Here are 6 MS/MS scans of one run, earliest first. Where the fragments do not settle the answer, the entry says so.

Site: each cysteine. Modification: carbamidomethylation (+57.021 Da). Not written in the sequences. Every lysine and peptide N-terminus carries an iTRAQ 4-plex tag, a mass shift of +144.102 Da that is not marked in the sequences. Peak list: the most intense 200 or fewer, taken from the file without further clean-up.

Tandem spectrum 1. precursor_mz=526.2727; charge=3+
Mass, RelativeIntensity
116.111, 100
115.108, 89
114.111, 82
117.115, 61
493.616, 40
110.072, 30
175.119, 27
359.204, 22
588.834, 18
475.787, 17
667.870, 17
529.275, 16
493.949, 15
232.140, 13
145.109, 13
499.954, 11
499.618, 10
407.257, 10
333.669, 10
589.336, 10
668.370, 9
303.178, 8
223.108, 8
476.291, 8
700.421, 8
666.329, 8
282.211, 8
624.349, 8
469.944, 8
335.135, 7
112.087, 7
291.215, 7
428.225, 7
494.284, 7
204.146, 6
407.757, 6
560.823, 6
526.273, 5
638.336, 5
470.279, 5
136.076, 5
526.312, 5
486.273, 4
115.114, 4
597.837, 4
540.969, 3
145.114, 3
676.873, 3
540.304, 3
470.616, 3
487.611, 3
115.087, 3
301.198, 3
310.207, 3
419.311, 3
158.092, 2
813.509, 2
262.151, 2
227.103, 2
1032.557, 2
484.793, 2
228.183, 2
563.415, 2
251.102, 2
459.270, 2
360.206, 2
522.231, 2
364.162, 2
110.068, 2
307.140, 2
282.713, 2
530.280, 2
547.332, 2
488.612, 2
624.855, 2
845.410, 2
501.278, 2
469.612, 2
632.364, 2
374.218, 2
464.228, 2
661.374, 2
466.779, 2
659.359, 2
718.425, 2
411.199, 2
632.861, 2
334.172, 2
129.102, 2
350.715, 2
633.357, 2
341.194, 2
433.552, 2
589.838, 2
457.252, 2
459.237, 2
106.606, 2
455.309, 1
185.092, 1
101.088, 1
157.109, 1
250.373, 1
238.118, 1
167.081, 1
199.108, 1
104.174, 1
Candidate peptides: {"SAPEHLKS(+79.97)PSR": "99%"}
What each peak is:
* 116.111 = reporter
* 115.108 = reporter
* 114.111 = reporter
* 117.115 = reporter
* 493.616 = prec-H3PO4^3
* 110.072 = imm. H
* 175.119 = y1
* 359.204 = y3
* 588.834 = y9-H3PO4^2
* 475.787 = y7-H3PO4^2
* 529.275 = b4
* 493.949 = prec-H3PO4^3+i
* 232.140 = b1
* 145.109 = tag ion
* 407.257 = y6-H3PO4^2
* 333.669 = b5^2
* 589.336 = y9-H3PO4^2+i
* 303.178 = b2
* 476.291 = y7-H3PO4^2+i
* 700.421 = y5-H3PO4
* 666.329 = b5
* 624.349 = y10-H3PO4^2
* 112.087 = imm. R-NH3
* 428.225 = y4-H3PO4
* 494.284 = prec-H3PO4^3+2i
* 204.146 = a1
* 407.757 = y6-H3PO4^2+i
* 560.823 = b8-H3PO4^2
* 526.273 = prec^3
* 638.336 = a5
* 115.114 = reporter
* 540.304 = y8-H3PO4^2
* 158.092 = y1-NH3
* 813.509 = y6-H3PO4
* 262.151 = y2
* 227.103 = internal-PE
* 360.206 = y3+i
* 364.162 = internal-PEH
* 530.280 = b4+i
* 624.855 = y10-H3PO4^2+i
* 501.278 = a4
* 334.172 = b5^2+i
* 350.715 = y5-H3PO4^2
* 341.194 = y3-H2O
* 589.838 = y9-H3PO4^2+2i
* 185.092 = internal-PS
* 157.109 = y1-H2O
* 167.081 = internal-PS-H2O
* 199.108 = internal-PE-CO

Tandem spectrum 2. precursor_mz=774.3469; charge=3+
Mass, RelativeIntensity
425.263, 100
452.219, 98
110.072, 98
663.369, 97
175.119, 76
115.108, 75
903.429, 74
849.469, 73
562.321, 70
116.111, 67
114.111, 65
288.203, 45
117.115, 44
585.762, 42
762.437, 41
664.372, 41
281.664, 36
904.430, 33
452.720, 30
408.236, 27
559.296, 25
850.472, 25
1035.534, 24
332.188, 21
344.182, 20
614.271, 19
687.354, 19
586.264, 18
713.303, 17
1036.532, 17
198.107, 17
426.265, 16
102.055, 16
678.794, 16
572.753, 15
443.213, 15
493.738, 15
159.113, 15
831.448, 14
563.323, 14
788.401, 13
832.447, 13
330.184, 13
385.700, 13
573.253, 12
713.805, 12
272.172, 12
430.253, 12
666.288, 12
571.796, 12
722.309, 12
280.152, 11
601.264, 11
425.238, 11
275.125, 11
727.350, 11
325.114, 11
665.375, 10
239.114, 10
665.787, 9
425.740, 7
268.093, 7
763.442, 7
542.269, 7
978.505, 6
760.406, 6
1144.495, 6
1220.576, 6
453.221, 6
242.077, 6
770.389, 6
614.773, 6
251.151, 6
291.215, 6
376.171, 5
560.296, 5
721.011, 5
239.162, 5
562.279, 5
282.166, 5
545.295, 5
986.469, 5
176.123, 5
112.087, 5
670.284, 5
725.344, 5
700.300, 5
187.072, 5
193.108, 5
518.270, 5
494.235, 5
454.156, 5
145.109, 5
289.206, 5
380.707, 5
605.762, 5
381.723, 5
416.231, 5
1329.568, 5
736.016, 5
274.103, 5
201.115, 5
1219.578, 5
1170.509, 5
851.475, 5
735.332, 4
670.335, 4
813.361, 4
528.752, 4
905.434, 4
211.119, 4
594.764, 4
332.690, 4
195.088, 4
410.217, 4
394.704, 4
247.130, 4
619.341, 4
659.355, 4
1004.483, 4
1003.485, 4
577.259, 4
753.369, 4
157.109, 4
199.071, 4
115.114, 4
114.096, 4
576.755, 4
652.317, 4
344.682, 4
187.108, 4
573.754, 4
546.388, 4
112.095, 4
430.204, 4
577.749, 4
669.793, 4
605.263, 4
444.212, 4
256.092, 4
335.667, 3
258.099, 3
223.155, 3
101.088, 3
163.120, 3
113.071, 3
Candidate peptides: {"REEQTDT(+79.97)SDGESVTHHIR": "55%", "REEQTDTS(+79.97)DGESVTHHIR": "45%"}
What each peak is (first sequence):
* 425.263 = y3
* 452.219 = b6^2
* 110.072 = imm. H
* 663.369 = y5
* 175.119 = y1
* 115.108 = reporter
* 903.429 = b6
* 849.469 = y7
* 562.321 = y4
* 116.111 = reporter
* 114.111 = reporter
* 288.203 = y2
* 117.115 = reporter
* 762.437 = y6
* 664.372 = y5+i
* 281.664 = y4^2
* 904.430 = b6+i
* 452.720 = b6^2+i
* 408.236 = y3-NH3
* 559.296 = b3
* 850.472 = y7+i
* 1035.534 = y9
* 332.188 = y5^2
* 344.182 = b4^2
* 687.354 = b4
* 1036.532 = y9+i
* 426.265 = y3+i
* 102.055 = imm. E
* 443.213 = b6-H2O^2
* 493.738 = b7-H3PO4^2
* 159.113 = internal-SV-CO
* 563.323 = y4+i
* 788.401 = b5
* 385.700 = b5-H2O^2
* 430.253 = b2
* 280.152 = b3^2
* 425.238 = y7^2
* 275.125 = internal-HH
* 665.375 = y5+2i
* 239.114 = internal-TH
* 425.740 = y7^2+i
* 763.442 = y6+i
* 542.269 = b3-NH3
* 978.505 = y8
* 760.406 = a5
* 1220.576 = y11-NH3
* 453.221 = b6^2+2i
* 770.389 = b5-H2O
* 251.151 = internal-HI
* 376.171 = internal-THH
* 560.296 = b3+i
* 282.166 = y4^2+i
* 545.295 = y4-NH3
* 986.469 = b7-H3PO4
* 176.123 = y1+i
* 112.087 = imm. R-NH3
* 187.072 = internal-GE
* 518.270 = y9^2
* 494.235 = b7-H3PO4^2+i
* 145.109 = tag ion
* 289.206 = y2+i
* 381.723 = y6^2
* 416.231 = y7-H2O^2
* 274.103 = internal-GES
* 1219.578 = y11-H2O
* 851.475 = y7+2i
* 905.434 = b6+2i
* 211.119 = internal-TH-CO
* 594.764 = b9-H3PO4^2
* 332.690 = y5^2+i
* 394.704 = b5^2
* 247.130 = internal-HH-CO
* 659.355 = a4
* 157.109 = y1-H2O
* 115.114 = reporter
* 344.682 = b4^2+i
* 187.108 = internal-SV
* 256.092 = internal-GES-H2O
* 335.667 = b4-NH3^2
* 223.155 = internal-HI-CO

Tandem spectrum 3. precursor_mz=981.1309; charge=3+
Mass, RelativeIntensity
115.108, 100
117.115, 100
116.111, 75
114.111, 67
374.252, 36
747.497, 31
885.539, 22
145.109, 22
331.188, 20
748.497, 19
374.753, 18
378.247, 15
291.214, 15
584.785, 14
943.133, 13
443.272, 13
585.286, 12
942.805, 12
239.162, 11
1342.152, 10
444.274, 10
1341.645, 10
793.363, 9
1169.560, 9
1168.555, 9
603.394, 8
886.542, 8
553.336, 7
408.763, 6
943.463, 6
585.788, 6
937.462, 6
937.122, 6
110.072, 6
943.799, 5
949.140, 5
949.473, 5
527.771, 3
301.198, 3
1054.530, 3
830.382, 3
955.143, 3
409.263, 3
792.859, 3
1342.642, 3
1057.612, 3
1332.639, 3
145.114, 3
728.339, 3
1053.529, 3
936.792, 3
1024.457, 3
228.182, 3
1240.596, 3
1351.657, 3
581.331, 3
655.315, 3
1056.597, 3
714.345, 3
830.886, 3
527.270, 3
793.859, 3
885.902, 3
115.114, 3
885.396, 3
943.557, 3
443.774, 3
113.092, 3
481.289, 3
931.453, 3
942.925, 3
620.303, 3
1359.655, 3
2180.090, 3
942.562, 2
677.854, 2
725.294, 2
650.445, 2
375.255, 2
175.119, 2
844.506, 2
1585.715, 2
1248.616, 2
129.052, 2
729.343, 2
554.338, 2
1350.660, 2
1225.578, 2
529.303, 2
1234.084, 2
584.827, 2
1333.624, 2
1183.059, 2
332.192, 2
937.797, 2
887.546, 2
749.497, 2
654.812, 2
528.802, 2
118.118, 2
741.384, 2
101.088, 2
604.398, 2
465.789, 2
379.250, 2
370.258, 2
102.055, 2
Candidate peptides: {"WLHSGRGDDASEEGQNGSS(+79.97)PKSK": "98%"}
What each peak is:
* 115.108 = reporter
* 117.115 = reporter
* 116.111 = reporter
* 114.111 = reporter
* 374.252 = y4^2
* 747.497 = y4
* 145.109 = tag ion
* 331.188 = b1
* 748.497 = y4+i
* 374.753 = y4^2+i
* 378.247 = y2
* 291.214 = y1
* 584.785 = b9^2
* 585.286 = b9^2+i
* 1169.560 = b9+i
* 1168.555 = b9
* 553.336 = a3
* 408.763 = y5-H3PO4^2
* 585.788 = b9^2+2i
* 110.072 = imm. H
* 527.771 = b8^2+i
* 1054.530 = b8+i
* 409.263 = y5-H3PO4^2+i
* 792.859 = b13^2
* 728.339 = b12^2
* 1053.529 = b8
* 581.331 = b3
* 655.315 = b11-H2O^2+i
* 527.270 = b8^2
* 885.902 = b15^2+i
* 115.114 = reporter
* 885.396 = b15^2
* 620.303 = b10^2
* 650.445 = y3
* 375.255 = y4^2+2i
* 554.338 = a3+i
* 332.192 = b1+i
* 749.497 = y4+2i
* 654.812 = b11-H2O^2
* 118.118 = reporter+i
* 379.250 = y2+i
* 370.258 = internal-PK
* 102.055 = imm. E

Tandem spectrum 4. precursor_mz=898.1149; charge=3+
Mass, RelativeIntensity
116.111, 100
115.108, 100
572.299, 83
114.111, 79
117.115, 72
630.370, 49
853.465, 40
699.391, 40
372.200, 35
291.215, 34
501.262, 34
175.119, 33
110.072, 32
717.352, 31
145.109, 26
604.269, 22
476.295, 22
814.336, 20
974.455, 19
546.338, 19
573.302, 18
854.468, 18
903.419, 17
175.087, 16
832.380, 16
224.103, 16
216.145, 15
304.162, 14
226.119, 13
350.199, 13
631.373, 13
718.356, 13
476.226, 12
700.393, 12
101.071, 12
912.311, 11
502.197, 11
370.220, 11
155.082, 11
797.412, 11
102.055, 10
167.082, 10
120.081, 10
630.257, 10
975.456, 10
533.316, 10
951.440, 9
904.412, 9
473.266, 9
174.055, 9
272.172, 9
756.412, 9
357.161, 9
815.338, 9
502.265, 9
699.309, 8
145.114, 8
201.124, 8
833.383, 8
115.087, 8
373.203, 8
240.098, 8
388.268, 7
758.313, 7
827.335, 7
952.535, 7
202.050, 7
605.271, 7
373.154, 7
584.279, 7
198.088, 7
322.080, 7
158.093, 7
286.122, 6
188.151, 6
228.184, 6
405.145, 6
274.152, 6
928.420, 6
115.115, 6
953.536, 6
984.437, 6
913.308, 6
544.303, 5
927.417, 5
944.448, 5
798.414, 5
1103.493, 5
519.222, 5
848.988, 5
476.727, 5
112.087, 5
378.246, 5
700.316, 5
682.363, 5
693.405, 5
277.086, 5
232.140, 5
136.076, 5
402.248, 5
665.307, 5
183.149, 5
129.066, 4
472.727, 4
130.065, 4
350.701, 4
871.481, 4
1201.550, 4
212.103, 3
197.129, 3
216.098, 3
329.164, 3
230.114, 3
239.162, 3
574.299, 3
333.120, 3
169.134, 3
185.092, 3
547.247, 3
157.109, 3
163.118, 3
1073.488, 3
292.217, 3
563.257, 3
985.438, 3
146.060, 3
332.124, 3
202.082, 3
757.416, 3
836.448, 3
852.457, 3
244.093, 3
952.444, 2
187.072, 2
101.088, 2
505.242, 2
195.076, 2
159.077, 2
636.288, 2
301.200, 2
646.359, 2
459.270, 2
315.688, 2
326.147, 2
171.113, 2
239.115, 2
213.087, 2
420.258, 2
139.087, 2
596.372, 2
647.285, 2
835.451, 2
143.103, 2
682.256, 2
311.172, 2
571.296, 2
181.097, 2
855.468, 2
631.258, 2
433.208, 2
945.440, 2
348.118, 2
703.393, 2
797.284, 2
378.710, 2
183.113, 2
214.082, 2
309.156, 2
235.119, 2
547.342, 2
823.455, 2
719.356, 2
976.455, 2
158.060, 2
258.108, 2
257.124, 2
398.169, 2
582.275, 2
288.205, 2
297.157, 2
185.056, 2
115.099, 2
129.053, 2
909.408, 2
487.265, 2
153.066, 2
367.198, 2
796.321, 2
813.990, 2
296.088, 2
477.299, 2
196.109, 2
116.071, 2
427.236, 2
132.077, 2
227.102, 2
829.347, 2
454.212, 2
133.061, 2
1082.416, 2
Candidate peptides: {"APGMAPQM(+15.99)EQQSLLVPGS(+79.97)PGGQK": "90%"}
What each peak is:
* 116.111 = reporter
* 115.108 = reporter
* 572.299 = b5
* 114.111 = reporter
* 117.115 = reporter
* 630.370 = y5
* 853.465 = y8-H3PO4
* 699.391 = y6-H3PO4
* 291.215 = y1
* 501.262 = b4
* 145.109 = tag ion
* 476.295 = y3
* 573.302 = b5+i
* 854.468 = y8-H3PO4+i
* 216.145 = b1
* 350.199 = y6-H3PO4^2
* 631.373 = y5+i
* 476.226 = y8^2
* 700.393 = y6-H3PO4+i
* 101.071 = imm. Q
* 502.197 = internal-PQM(+15.99)E
* 370.220 = b3
* 797.412 = b7
* 102.055 = imm. E
* 630.257 = internal-PQM(+15.99)EQ
* 533.316 = y4
* 951.440 = y8
* 473.266 = a4
* 756.412 = y7-H3PO4
* 357.161 = internal-PGMA
* 502.265 = b4+i
* 758.313 = internal-PQM(+15.99)EQQ
* 952.535 = y9-H3PO4
* 373.154 = internal-PQM(+15.99)
* 322.080 = internal-PGS(+79.97)
* 286.122 = internal-PGM
* 188.151 = a1
* 405.145 = internal-QM(+15.99)E
* 928.420 = b8-NH3+i
* 115.115 = reporter
* 953.536 = y9-H3PO4+i
* 544.303 = a5
* 927.417 = b8-NH3
* 944.448 = b8
* 798.414 = b7+i
* 476.727 = y8^2+i
* 682.363 = y12^2
* 402.248 = y2-NH3
* 350.701 = y6-H3PO4^2+i
* 1201.550 = b10
* 212.103 = internal-PGG
* 1073.488 = b9
* 292.217 = y1+i
* 757.416 = y7-H3PO4+i
* 952.444 = y8+i
* 459.270 = y3-NH3
* 315.688 = y5^2
* 855.468 = y8-H3PO4+2i
* 631.258 = internal-PQM(+15.99)EQ+i
* 378.710 = y7-H3PO4^2
* 582.275 = internal-PGMAPQ
* 297.157 = internal-APQ
* 477.299 = y3+i
* 427.236 = y8-H3PO4^2
* 454.212 = internal-PGMAP

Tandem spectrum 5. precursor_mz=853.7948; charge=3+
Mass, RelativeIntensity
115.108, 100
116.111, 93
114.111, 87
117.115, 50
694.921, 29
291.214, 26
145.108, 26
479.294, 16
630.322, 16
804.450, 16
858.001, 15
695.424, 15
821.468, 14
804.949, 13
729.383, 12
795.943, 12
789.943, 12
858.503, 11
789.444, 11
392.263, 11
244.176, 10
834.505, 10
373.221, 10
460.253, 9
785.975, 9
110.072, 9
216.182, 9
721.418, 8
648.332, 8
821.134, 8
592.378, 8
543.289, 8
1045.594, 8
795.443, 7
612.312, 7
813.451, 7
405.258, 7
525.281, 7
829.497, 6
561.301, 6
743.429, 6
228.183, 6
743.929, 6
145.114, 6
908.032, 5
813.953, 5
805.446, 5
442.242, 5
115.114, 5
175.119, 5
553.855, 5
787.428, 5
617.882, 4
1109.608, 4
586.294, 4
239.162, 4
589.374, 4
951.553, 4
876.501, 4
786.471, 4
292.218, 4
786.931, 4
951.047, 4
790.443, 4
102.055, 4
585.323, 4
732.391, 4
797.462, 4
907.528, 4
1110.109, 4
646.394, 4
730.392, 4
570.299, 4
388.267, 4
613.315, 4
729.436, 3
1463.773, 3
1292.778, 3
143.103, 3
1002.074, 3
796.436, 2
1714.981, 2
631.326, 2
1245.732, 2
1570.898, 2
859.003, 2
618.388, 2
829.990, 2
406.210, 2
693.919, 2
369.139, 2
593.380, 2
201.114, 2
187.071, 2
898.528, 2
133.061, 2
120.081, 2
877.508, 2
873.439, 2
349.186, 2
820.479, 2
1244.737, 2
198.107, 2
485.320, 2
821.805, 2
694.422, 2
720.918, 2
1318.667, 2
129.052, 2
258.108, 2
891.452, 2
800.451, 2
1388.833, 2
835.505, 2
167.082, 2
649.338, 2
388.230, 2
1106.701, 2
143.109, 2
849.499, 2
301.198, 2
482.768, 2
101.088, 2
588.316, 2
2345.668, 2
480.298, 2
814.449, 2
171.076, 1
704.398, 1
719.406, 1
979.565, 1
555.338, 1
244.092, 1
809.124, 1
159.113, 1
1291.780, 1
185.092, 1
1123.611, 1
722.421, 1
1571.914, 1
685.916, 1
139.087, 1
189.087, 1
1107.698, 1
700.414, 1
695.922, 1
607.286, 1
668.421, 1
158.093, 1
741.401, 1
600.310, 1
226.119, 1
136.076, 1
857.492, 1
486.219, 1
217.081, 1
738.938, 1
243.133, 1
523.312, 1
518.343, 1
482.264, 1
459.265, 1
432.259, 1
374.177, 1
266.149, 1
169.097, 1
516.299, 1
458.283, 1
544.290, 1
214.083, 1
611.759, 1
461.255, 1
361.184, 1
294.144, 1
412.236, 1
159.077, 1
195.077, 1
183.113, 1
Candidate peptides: {"VESTSVGSIS(+79.97)PGGAKLEISTK": "99%"}
What each peak is:
* 115.108 = reporter
* 116.111 = reporter
* 114.111 = reporter
* 117.115 = reporter
* 694.921 = y11^2
* 291.214 = y1
* 145.108 = tag ion
* 479.294 = y3
* 630.322 = b5-H2O
* 858.001 = y15-H3PO4^2
* 695.424 = y11^2+i
* 821.468 = prec-H3PO4^3+i
* 729.383 = b6-H2O
* 858.503 = y15-H3PO4^2+i
* 392.263 = y2
* 244.176 = b1
* 834.505 = y6
* 373.221 = b2
* 460.253 = b3
* 785.975 = y13-H3PO4^2
* 216.182 = a1
* 721.418 = y5
* 648.332 = b5
* 821.134 = prec-H3PO4^3
* 592.378 = y4
* 543.289 = b4-H2O
* 829.497 = y14-H3PO4^2
* 561.301 = b4
* 908.032 = y16-H3PO4^2+i
* 442.242 = b3-H2O
* 115.114 = reporter
* 553.855 = y7^2
* 617.882 = y9^2
* 1109.608 = y20-H3PO4^2
* 589.374 = y8^2
* 951.553 = y17-H3PO4^2+i
* 786.471 = y13-H3PO4^2+i
* 292.218 = y1+i
* 951.047 = y17-H3PO4^2
* 102.055 = imm. E
* 907.528 = y16-H3PO4^2
* 1110.109 = y20-H3PO4^2+i
* 646.394 = y10^2
* 730.392 = b6-H2O+i
* 729.436 = y12-H3PO4^2
* 1714.981 = y15-H3PO4
* 631.326 = b5-H2O+i
* 859.003 = y15-H3PO4^2+2i
* 618.388 = y9^2+i
* 593.380 = y4+i
* 873.439 = b8-H2O
* 821.805 = prec-H3PO4^3+2i
* 891.452 = b8
* 1388.833 = y11
* 835.505 = y6+i
* 649.338 = b5+i
* 1106.701 = y7
* 480.298 = y3+i
* 171.076 = internal-ST-H2O
* 704.398 = y5-NH3
* 555.338 = internal-PGGAK
* 1291.780 = y10
* 722.421 = y5+i
* 685.916 = y11-H2O^2
* 189.087 = internal-ST
* 1107.698 = y7+i
* 695.922 = y11^2+2i
* 668.421 = internal-PGGAKL
* 217.081 = internal-ES
* 243.133 = internal-LE
* 432.259 = a3
* 458.283 = internal-GGAK
* 544.290 = b4-H2O+i
* 461.255 = b3+i

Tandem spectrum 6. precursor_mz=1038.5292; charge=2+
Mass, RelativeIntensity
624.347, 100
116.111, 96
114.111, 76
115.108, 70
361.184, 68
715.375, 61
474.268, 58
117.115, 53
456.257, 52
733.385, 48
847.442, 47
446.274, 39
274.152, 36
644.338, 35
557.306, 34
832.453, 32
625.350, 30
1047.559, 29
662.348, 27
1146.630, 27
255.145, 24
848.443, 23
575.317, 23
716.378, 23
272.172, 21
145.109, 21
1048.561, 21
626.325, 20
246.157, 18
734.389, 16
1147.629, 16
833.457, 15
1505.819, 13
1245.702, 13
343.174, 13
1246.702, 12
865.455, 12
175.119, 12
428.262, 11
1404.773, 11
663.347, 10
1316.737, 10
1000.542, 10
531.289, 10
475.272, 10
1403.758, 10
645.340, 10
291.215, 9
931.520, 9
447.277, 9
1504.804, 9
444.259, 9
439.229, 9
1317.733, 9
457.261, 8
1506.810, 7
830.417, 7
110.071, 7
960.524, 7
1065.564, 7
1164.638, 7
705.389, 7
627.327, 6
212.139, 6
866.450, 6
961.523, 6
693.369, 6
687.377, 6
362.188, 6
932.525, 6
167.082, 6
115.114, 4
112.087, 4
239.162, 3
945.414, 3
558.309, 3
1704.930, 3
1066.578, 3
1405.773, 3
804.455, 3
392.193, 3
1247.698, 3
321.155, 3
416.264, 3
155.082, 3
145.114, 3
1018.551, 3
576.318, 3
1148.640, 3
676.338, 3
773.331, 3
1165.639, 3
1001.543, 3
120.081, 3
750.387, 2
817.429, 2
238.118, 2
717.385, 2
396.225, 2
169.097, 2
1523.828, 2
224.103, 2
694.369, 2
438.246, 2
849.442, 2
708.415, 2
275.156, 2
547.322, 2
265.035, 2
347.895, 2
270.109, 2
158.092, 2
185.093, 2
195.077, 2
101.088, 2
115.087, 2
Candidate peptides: {"ESITSAVVSLPGS(+79.97)PAPSPR": "99%"}
What each peak is:
* 624.347 = y6
* 116.111 = reporter
* 114.111 = reporter
* 115.108 = reporter
* 361.184 = b2
* 715.375 = b6-H2O
* 474.268 = b3
* 117.115 = reporter
* 456.257 = y4
* 733.385 = b6
* 847.442 = y9-H3PO4
* 446.274 = a3
* 274.152 = b1
* 644.338 = b5-H2O
* 557.306 = b4-H2O
* 832.453 = b7
* 625.350 = y6+i
* 1047.559 = y11-H3PO4
* 662.348 = b5
* 1146.630 = y12-H3PO4
* 255.145 = y2-NH3
* 848.443 = y9-H3PO4+i
* 575.317 = b4
* 716.378 = b6-H2O+i
* 272.172 = y2
* 145.109 = tag ion
* 1048.561 = y11-H3PO4+i
* 246.157 = a1
* 734.389 = b6+i
* 1147.629 = y12-H3PO4+i
* 833.457 = b7+i
* 1505.819 = y16-H3PO4+i
* 1245.702 = y13-H3PO4
* 343.174 = b2-H2O
* 1246.702 = y13-H3PO4+i
* 175.119 = y1
* 1404.773 = y15-H3PO4+i
* 663.347 = b5+i
* 1316.737 = y14-H3PO4
* 1000.542 = b9-H2O
* 475.272 = b3+i
* 1403.758 = y15-H3PO4
* 645.340 = b5-H2O+i
* 931.520 = b8
* 447.277 = a3+i
* 1504.804 = y16-H3PO4
* 439.229 = y4-NH3
* 1317.733 = y14-H3PO4+i
* 457.261 = y4+i
* 1506.810 = y16-H3PO4+2i
* 960.524 = y10-H3PO4
* 705.389 = a6
* 961.523 = y10-H3PO4+i
* 693.369 = y7-H3PO4
* 362.188 = b2+i
* 932.525 = b8+i
* 167.082 = internal-PS-H2O
* 115.114 = reporter
* 112.087 = imm. R-NH3
* 945.414 = y9
* 558.309 = b4-H2O+i
* 1704.930 = y18-H3PO4
* 1405.773 = y15-H3PO4+2i
* 804.455 = a7
* 1247.698 = y13-H3PO4+2i
* 155.082 = internal-PG
* 1018.551 = b9
* 576.318 = b4+i
* 1148.640 = y12-H3PO4+2i
* 773.331 = y7-H2O
* 1001.543 = b9-H2O+i
* 750.387 = y8-H3PO4
* 717.385 = b6-H2O+2i
* 169.097 = internal-PA
* 694.369 = y7-H3PO4+i
* 438.246 = y4-H2O
* 849.442 = y9-H3PO4+2i
* 275.156 = b1+i
* 547.322 = a4
* 158.092 = y1-NH3
* 185.093 = internal-PS

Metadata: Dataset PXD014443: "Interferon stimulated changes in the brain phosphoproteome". Sample from Mus musculus. Sample details: material: primary astrocytes; extract: singly phosphorylated peptides; fraction: 2. Digestion: trypsin. Measured on Q Exactive.